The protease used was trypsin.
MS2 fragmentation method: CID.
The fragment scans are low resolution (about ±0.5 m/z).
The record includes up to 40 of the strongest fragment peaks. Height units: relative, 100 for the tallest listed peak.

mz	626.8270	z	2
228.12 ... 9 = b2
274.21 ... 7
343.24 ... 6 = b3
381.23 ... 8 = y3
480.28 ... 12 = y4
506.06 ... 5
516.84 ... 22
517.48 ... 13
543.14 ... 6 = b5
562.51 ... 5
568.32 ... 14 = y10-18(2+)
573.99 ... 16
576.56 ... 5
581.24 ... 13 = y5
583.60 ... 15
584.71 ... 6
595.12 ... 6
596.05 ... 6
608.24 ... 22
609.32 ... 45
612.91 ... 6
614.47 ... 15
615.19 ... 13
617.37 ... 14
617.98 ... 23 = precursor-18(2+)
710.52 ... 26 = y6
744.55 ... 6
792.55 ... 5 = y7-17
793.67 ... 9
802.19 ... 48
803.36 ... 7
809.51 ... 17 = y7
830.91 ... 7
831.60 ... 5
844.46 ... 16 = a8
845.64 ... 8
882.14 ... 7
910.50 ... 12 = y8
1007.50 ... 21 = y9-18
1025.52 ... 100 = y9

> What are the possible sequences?
VQDTVETVFSK (prob. 99%)

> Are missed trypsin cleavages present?
None present.